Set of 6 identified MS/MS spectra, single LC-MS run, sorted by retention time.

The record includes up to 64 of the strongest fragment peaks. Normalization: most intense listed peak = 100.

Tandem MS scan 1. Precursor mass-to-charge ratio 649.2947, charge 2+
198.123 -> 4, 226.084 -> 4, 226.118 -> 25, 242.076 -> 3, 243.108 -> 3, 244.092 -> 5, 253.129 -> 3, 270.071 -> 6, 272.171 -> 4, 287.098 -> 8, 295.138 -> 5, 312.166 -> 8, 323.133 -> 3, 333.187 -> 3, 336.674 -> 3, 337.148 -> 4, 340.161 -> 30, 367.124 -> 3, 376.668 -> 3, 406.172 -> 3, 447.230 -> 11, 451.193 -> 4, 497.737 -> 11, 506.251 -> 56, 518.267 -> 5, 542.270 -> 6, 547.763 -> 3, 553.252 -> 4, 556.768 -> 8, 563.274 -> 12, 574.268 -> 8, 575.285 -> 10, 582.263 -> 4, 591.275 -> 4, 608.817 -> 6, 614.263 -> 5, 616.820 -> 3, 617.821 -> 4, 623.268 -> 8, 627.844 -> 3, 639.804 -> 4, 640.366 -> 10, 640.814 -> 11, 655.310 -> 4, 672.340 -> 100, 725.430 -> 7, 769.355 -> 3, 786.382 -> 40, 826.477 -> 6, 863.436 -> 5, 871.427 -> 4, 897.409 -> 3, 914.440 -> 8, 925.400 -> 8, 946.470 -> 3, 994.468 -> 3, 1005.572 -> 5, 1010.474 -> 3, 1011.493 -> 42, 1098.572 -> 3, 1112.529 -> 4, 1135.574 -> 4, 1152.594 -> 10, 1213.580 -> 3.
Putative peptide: [+43.0058]-NEPQNPGANSAR - 0.99
Fragment annotation:
198.123 internal PQ-CO
226.118 internal PQ
243.108 internal QN
270.071 b_2-NH3
287.098 b_2
333.187 y_3
336.674 y_7²⁺
340.161 internal PQN
367.124 b_3-NH3
447.230 y_4
497.737 y_10-NH3²⁺
506.251 y_10²⁺
518.267 y_5
575.285 y_6
655.310 y_7-NH3
672.340 y_7
769.355 y_8-NH3
786.382 y_8
897.409 y_9-NH3
914.440 y_9
994.468 y_10-NH3
1011.493 y_10

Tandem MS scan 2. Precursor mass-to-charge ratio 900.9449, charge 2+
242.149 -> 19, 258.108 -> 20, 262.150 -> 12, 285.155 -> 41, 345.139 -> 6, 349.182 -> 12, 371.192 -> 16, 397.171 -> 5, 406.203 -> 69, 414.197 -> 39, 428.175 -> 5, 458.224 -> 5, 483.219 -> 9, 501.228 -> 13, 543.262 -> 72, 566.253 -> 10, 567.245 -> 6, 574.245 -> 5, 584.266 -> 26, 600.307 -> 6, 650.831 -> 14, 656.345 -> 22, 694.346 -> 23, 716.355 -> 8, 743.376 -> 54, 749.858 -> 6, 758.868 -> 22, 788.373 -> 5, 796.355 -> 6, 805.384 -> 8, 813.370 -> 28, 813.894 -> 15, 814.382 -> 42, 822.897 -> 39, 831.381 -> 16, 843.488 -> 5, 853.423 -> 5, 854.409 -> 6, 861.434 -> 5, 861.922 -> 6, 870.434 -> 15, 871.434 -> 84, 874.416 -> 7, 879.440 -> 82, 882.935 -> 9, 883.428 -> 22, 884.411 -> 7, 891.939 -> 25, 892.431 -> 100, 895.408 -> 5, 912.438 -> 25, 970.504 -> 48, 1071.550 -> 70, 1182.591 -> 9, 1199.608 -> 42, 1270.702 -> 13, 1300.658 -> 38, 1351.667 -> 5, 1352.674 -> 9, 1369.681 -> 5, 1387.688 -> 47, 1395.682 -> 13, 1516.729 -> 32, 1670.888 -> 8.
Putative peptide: [+43.0058]-LQESTQTVQSLHGSSR - 0.99
Fragment annotation:
258.108 internal QE
262.150 y_2
285.155 b_2
345.139 internal QES
349.182 y_3
397.171 b_3-NH3
406.203 y_4
414.197 b_3
483.219 b_4-H2O
501.228 b_4
543.262 y_5
584.266 b_5-H2O
600.307 y_11²⁺
650.831 y_12²⁺
656.345 y_6
694.346 y_13²⁺
743.376 y_7
749.858 y_14-H2O²⁺
758.868 y_14²⁺
813.370 b_7-H2O
813.894 b_15²⁺
814.382 y_15-NH3²⁺
822.897 y_15²⁺
831.381 b_7
853.423 y_8-H2O
854.409 y_8-NH3
871.434 y_8
891.939 precursor-H2O²⁺
892.431 precursor-NH3²⁺
912.438 b_8-H2O
970.504 y_9
1071.550 y_10
1182.591 y_11-NH3
1199.608 y_11
1300.658 y_12
1369.681 y_13-H2O
1387.688 y_13
1395.682 b_12
1516.729 y_14

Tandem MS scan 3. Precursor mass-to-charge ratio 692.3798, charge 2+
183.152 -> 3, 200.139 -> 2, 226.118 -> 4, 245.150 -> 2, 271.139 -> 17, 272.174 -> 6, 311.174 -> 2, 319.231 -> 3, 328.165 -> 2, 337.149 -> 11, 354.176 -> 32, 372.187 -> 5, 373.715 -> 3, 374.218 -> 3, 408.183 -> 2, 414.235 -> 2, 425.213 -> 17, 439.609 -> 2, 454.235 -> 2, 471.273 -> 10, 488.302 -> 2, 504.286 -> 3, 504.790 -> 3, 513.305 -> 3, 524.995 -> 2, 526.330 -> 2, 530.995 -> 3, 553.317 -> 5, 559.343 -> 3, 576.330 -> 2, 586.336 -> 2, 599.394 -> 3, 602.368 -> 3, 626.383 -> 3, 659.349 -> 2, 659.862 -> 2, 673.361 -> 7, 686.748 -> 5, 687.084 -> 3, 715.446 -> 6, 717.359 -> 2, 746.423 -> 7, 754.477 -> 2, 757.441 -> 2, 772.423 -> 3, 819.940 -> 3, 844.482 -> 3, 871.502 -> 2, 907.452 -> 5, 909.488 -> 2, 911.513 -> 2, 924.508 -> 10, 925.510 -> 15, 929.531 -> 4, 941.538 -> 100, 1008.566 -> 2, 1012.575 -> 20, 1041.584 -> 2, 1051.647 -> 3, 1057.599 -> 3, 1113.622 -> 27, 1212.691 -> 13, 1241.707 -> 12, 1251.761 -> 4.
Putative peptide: [+43.0058]-QVTAPELNSIIR - 0.99
Fragment annotation:
271.139 b_2
354.176 b_3-H2O
372.187 b_3
414.235 y_7-NH3²⁺
425.213 b_4-H2O
471.273 y_8²⁺
715.446 y_6
844.482 y_7
924.508 y_8-NH3
941.538 y_8
1012.575 y_9
1113.622 y_10
1212.691 y_11

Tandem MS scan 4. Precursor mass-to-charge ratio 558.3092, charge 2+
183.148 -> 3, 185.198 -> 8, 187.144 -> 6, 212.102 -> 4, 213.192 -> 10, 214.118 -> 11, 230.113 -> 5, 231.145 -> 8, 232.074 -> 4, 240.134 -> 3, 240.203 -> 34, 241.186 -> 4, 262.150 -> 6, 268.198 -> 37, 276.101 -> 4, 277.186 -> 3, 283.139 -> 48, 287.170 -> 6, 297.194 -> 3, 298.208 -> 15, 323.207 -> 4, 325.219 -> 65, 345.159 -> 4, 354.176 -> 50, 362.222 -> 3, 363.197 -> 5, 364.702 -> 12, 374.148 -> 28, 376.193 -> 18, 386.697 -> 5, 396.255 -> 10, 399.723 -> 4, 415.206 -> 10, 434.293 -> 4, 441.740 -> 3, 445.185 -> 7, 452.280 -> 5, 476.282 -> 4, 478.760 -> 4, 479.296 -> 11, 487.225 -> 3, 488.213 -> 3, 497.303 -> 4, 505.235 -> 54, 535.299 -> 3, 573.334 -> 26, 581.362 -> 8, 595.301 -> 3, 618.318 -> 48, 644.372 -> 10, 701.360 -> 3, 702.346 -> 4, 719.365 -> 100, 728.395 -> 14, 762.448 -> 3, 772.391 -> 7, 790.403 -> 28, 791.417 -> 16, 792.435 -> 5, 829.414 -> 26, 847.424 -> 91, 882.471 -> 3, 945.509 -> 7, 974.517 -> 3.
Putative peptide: [+42.0106]-ILGATIENSR - 0.90
Fragment annotation:
212.102 internal GAT-H2O
230.113 internal GAT
262.150 y_2
298.208 a_3
376.193 y_3
386.697 y_7-H2O²⁺
415.206 y_8-H2O²⁺
487.225 y_4-H2O
488.213 y_4-NH3
505.235 y_4
618.318 y_5
701.360 y_6-H2O
702.346 y_6-NH3
719.365 y_6
772.391 y_7-H2O
790.403 y_7
829.414 y_8-H2O
847.424 y_8

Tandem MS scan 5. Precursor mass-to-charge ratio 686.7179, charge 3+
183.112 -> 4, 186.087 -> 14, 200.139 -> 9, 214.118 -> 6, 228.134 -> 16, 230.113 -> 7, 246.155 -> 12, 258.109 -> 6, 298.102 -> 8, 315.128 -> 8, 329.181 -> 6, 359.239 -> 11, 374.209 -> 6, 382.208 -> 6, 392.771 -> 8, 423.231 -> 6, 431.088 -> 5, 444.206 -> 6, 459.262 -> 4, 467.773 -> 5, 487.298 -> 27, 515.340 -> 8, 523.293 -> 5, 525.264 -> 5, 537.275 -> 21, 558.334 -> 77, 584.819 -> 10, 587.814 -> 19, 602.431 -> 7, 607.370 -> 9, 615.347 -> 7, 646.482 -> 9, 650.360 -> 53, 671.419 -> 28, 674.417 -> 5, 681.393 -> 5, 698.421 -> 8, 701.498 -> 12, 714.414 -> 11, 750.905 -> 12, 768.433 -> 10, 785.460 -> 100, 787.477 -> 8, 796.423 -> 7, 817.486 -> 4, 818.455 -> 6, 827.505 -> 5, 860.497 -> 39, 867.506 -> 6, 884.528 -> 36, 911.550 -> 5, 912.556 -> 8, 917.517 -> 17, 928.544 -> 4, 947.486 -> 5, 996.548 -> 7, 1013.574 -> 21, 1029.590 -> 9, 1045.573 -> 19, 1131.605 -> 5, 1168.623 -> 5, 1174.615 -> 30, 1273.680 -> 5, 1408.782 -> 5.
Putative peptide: [+43.0058]-ALTAHLPLGQEVNLAQLAR - 0.99
Fragment annotation:
186.087 internal GQ
200.139 a_2
214.118 internal VN
228.134 b_2
230.113 internal QE-CO
246.155 y_2
258.109 internal QE
315.128 internal GQE
329.181 b_3
359.239 y_3
374.209 b_7²⁺
382.208 b_4-H2O
423.231 internal LTAH
459.262 b_9²⁺
487.298 y_4
523.293 b_10²⁺
525.264 internal PLGQE
537.275 b_5
558.334 y_5
587.814 b_11²⁺
650.360 b_6
671.419 y_6
750.905 b_14²⁺
768.433 y_7-NH3
785.460 y_7
860.497 b_8
867.506 y_8-NH3
884.528 y_8
917.517 b_9
996.548 y_9-NH3
1013.574 y_9
1045.573 b_10
1174.615 b_11
1273.680 b_12
1408.782 y_13

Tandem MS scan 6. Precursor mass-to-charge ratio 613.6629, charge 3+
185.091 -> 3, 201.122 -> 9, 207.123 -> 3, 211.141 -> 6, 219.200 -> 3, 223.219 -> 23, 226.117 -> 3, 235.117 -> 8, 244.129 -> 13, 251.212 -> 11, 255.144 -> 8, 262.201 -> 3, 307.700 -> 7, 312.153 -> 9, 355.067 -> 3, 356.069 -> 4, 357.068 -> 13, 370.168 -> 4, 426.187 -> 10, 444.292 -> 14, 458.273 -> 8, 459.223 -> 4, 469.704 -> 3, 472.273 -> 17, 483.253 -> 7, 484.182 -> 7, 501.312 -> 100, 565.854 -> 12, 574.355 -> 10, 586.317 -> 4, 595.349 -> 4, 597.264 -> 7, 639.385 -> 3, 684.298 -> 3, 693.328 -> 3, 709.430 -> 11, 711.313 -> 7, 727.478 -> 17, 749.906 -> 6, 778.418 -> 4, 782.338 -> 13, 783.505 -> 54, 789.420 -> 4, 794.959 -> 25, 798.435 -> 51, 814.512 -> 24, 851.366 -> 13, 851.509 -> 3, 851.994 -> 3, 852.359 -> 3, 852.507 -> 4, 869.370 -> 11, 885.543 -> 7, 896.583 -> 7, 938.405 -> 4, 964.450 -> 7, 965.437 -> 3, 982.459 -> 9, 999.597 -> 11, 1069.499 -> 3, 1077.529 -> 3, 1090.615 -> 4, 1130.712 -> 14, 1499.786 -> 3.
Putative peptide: [+43.0058]-LSPPEC[+57.0215]LNASLLGGVLR - 0.99
Fragment annotation:
226.117 b_2-H2O
244.129 b_2
307.700 y_6²⁺
444.292 y_4
484.182 internal PPEC[+57.0215]
501.312 y_5
711.313 internal PPEC[+57.0215]LN
727.478 y_7
749.906 y_14²⁺
789.420 y_15-H2O²⁺
798.435 y_15²⁺
814.512 y_8
885.543 y_9
999.597 y_10

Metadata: Source species: Homo sapiens. Experimental condition: strain: BT-474; material: cultured breast cancer cells; extract: full proteome, hydrophilic strong anion exchange fractionation; fraction: 4. The digestion used trypsin. Note that fragmentation was by HCD.